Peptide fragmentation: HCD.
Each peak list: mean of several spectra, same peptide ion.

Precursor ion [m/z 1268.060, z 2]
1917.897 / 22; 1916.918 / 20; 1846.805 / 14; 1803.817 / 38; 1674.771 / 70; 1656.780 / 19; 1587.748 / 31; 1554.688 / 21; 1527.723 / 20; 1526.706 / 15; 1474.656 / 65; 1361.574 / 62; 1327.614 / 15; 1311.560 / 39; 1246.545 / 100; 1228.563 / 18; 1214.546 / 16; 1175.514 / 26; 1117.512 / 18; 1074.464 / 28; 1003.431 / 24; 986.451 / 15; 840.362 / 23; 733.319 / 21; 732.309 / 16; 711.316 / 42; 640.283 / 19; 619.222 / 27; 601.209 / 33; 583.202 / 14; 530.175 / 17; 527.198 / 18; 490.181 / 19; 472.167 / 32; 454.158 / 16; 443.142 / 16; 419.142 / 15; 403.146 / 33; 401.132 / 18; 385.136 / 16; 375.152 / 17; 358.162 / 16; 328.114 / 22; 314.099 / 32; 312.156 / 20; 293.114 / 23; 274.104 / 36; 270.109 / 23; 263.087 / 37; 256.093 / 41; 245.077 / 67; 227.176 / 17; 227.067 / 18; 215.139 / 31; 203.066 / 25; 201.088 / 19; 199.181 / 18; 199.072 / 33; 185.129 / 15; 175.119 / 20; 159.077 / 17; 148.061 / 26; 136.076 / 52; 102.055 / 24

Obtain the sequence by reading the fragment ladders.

Precursor m/z 1268.060, charge 2+, neutral mass 2534.105 Da.

The y-ion series, read from the C-terminus, with a start of 19.018 (water plus a proton):
y1 148.061: +129.043 = E
y2 263.087: +115.026 = D
y4 527.198: +264.111 = a gap that fits T + Y (order open)
y5 640.283: +113.085 = L/I
y6 711.316: +71.033 = A
y7 840.362: +129.046 = E
y8 1003.431: +163.069 = Y
y9 1074.464: +71.033 = A
y10 1175.514: +101.050 = T
y11 1246.545: +71.031 = A
y12 1361.574: +115.029 = D
y13 1474.656: +113.082 = L/I
y14 1587.748: +113.092 = L/I
y15 1674.771: +87.023 = S
y16 1803.817: +129.046 = E
y17 1916.918: +113.101 = L/I
Final y -> MH+: 618.19 = residues not identified by this step

b fragments, read from the N-terminus, starting with one proton (1.007):
b2 159.077: +158.070 = a gap that fits A + S, or G + T (order open)
b3 274.104: +115.027 = D
b4 403.146: +129.042 = E
b5 490.181: +87.035 = S
b6 619.222: +129.041 = E
b7 732.309: +113.087 = L/I

Result: [gap 158.070]DESELESLLDATAYEAL[gap 264.111]DE, incomplete where a mass is shown. Read L as L or I.

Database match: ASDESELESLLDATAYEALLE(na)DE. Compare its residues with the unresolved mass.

158.070 = AS (calculated 158.069)
264.111 = LE(na) (calculated 264.109)
Total: 2534.105 Da calculated, 2534.105 Da from the precursor.

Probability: 99%
Peak assignments: y1 148.061 | y2 263.087 | y4 527.198 | y5 640.283 | y6 711.316 | y7 840.362 | y8 1003.431 | y9 1074.464 | y10 1175.514 | y11 1246.545 | y12 1361.574 | y13 1474.656 | y14 1587.748 | y15 1674.771 | y16 1803.817 | y17 1916.918 | b2 159.077 | b3 274.104 | b4 403.146 | b5 490.181 | b6 619.222 | b7 732.309 | y2-H2O 245.077 | y15-H2O 1656.780 | b3-H2O 256.093 | b4-H2O 385.136 | b5-H2O 472.167 | b6-H2O 601.209 | a4 375.152 | int(AL) 185.129 | int(LL-CO) 199.181 | int(EA) 201.088 | int(SD) 203.066 | int(LL) 227.176 | int(YE) 293.114 | int(SDES) 419.142 | Imm-E 102.055 | Imm-Y 136.076 | y17 M+1 1917.897